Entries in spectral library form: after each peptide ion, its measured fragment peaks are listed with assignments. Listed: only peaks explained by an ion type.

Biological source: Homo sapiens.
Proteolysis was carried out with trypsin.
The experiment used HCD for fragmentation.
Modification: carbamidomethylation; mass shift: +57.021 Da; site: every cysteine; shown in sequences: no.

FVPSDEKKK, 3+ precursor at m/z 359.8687
120.081 <100> "imm. F"
219.149 <70> "a2"
416.231 <59> "y7^2"
129.102 <33> "y1-H2O"
734.402 <28> "y6"
407.225 <14> "y7-H2O^2"
147.112 <11> "y1"
247.144 <10> "b2"
130.086 <8> "y1-NH3"
647.373 <8> "y5"
275.207 <7> "y2"
157.097 <7> "int(PS-CO)"
185.092 <7> "int(PS)"
300.118 <7> "int(PSD)"
429.160 <6> "int(PSDE)"
257.196 <4> "y2-H2O"
557.253 <4> "int(PSDEK)"
367.704 <4> "y6^2"
403.302 <4> "y3"
716.390 <2> "y6-H2O"
685.353 <2> "int(PSDEKK)"
282.107 <2> "int(PSD-H2O)"
532.342 <2> "y4"
102.055 <2> "imm. E"
257.671 <2> "y4-H2O^2"
332.110 <2> "int(SDE)"
514.335 <1> "y4-H2O"
460.205 <1> "int(SDEK)"
Reliability: firm, 99%

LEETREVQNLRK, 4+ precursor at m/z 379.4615
530.343 <100> "y4"
572.332 <85> "y9^2"
102.055 <85> "imm. E"
147.112 <84> "y1"
129.102 <72> "y1-H2O"
215.139 <64> "a2"
641.370 <55> "y5-NH3"
658.397 <54> "y5"
130.086 <52> "y1-NH3"
563.817 <43> "y9-NH3^2"
101.071 <37> "imm. Q"
424.906 <31> "y10^3"
303.213 <29> "y2"
416.295 <28> "y3"
321.189 <28> "y5-NH3^2"
636.854 <27> "y10^2"
381.887 <21> "y9^3"
243.134 <20> "b2"
467.919 <19> "y11^3"
387.196 <18> "int(ETR)"
Reliability: firm, 99%

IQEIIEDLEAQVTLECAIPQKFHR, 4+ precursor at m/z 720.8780
812.449 <100> "y6"
750.891 <75> "y12^2 M+1"
750.390 <71> "y12^2"
841.427 <50> "b7"
799.923 <45> "y13^2"
371.191 <34> "b3"
484.276 <33> "b4"
899.470 <31> "y15^2"
864.454 <26> "y14^2 M+1"
242.149 <26> "b2"
102.055 <25> "imm. E"
200.102 <21> "int(AQ)"
699.866 <21> "y11^2"
597.359 <20> "b5"
863.952 <20> "y14^2"
243.132 <19> "int(EI)"
643.325 <19> "y10^2"
215.138 <16> "int(TL)"
358.160 <15> "int(IED)"
963.994 <15> "y16^2"
1156.600 <15> "y9"
855.443 <13> "y14-NH3^2"
954.510 <13> "b8"
175.118 <12> "y1"
925.538 <12> "y7"
726.401 <12> "b6"
578.802 <11> "y9^2"
201.123 <11> "int(VT)"
1083.548 <11> "b9"
101.071 <11> "imm. Q"
187.144 <11> "int(TL-CO)"
406.728 <10> "y6^2"
459.247 <9> "y3"
996.568 <9> "y8"
1285.642 <9> "y10"
225.122 <8> "b2-NH3"
120.081 <8> "imm. F"
229.117 <8> "int(DL)"
245.076 <6> "int(ED)"
487.200 <6> "int(EDLE)"
456.279 <6> "a4"
854.947 <6> "y14-H2O^2"
Reliability: firm, 99%

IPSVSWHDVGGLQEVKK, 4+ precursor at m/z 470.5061
129.102 <100> "y1-H2O"
442.485 <50> "y16^4 M+1"
442.235 <47> "y16^4"
858.501 <46> "y8"
741.884 <46> "y13^2"
589.311 <40> "y16^3"
834.935 <36> "y15^2"
605.331 <34> "y11^2"
503.317 <29> "y4"
159.092 <28> "imm. W"
110.071 <28> "imm. H"
147.112 <25> "y1"
614.344 <25> "y5-NH3"
275.207 <23> "y2"
183.148 <22> "a2"
1072.600 <22> "y10"
631.378 <18> "y5"
791.919 <18> "y14^2 M+1"
957.562 <17> "y9"
374.275 <17> "y3"
101.071 <17> "imm. Q"
791.419 <14> "y14^2"
211.143 <12> "b2"
568.278 <11> "b11^2"
130.086 <11> "y1-NH3"
Reliability: firm, 99%

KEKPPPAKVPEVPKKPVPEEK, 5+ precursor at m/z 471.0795
129.102 <100> "y1-H2O"
502.250 <57> "y4"
226.155 <25> "int(KP)"
251.629 <24> "y4^2"
526.311 <23> "y9^2"
550.371 <20> "int(PKKPV)"
276.155 <19> "y2"
227.102 <19> "int(PE)"
240.134 <17> "b2-H2O"
698.371 <16> "y6"
258.145 <16> "b2"
467.875 <15> "p-NH3^5 M+1"
467.674 <14> "p-NH3^5"
468.075 <14> "p-NH3^5 M+2"
601.352 <13> "b11^2"
688.892 <12> "y12^2"
591.348 <11> "y16^3"
147.113 <11> "y1"
290.676 <11> "b5^2"
197.128 <10> "int(VP)"
351.209 <9> "y9^3"
488.303 <9> "b9^2"
169.133 <9> "int(VP-CO)"
592.837 <9> "b11-NH3^2"
354.250 <9> "int(PKK)"
349.689 <9> "y6^2"
130.086 <9> "y1-NH3"
199.108 <8> "int(PE-CO)"
468.276 <8> "p-NH3^5 M+3"
326.170 <8> "int(VPE)"
401.236 <7> "b11^3"
356.145 <7> "int(PEE)"
396.260 <7> "int(PAKV)"
466.265 <6> "b4-NH3"
438.770 <6> "b8^2"
459.598 <6> "y12^3"
575.845 <5> "y10^2"
434.260 <5> "b12^3"
241.118 <5> "b2-NH3"
102.055 <5> "imm. E"
386.236 <5> "b3"
479.790 <5> "b9-NH3^2"
387.186 <5> "y3-H2O"
297.192 <5> "int(PAK)"
Reliability: firm, 99%